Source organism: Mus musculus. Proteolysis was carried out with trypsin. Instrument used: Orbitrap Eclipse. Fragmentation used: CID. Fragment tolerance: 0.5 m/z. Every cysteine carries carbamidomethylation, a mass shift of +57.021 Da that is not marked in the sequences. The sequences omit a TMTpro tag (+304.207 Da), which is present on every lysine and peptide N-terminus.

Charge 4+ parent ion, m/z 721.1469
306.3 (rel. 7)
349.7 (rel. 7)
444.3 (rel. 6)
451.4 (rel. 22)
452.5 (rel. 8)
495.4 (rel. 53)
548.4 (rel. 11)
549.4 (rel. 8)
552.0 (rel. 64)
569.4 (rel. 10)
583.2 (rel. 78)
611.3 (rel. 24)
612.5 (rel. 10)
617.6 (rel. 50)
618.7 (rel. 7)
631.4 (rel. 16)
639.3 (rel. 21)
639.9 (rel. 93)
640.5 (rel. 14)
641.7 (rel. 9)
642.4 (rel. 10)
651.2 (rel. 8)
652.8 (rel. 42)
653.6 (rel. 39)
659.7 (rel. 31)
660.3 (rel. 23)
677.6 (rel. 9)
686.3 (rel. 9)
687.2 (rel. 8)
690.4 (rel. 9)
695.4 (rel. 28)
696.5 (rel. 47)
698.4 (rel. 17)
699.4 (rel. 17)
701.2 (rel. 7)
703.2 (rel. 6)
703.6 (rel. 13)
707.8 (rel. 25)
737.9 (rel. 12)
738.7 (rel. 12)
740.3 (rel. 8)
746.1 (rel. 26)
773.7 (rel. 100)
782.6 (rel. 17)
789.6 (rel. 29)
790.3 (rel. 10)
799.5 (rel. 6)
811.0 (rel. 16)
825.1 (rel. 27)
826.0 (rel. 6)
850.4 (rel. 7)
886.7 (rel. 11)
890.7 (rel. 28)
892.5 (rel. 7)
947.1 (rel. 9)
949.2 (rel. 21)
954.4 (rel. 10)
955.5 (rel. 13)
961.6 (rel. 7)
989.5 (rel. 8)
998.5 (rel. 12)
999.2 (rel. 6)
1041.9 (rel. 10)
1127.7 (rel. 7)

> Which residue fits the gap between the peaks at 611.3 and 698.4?
Gap of 87.1 observed, consistent with residue mass 87.0 for serine (S).

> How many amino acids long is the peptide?
The peptide has 22 residues.

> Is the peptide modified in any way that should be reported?
No, nothing to report.

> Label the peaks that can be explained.
451.4 is y1 +K; 611.3 is y2 +C; 306.3 is y2²⁺; 698.4 is y3 +S; 349.7 is y3²⁺; 799.5 is y4 +T; 886.7 is y5 +S; 631.4 is y8²⁺ +YIV; 695.4 is y10²⁺ +AG; 746.1 is y11²⁺ +T; 789.6 is y12²⁺ +S; 825.1 is y13²⁺ +A; 890.7 is y14²⁺ +M; 947.1 is y15²⁺ +I; 495.4 is b7²⁺; 552.0 is b8²⁺ +I; 617.6 is b9²⁺ +M; 696.5 is b11²⁺ +AS; 782.6 is b13²⁺ +TA; 811.0 is b14²⁺ +G; 892.5 is b15²⁺ +Y; 949.2 is b16²⁺ +I; 998.5 is b17²⁺ +V; 773.7 is b13-H2O²⁺; 961.6 is a7; 452.5 is y1 13C

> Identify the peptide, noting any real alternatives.
LVSSVQAIMASTAGYIVSTSCK (prob. 99%)

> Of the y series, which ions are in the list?
y1, y2, y3, y4, y5, y8, y10, y11, y12, y13, y14 and y15.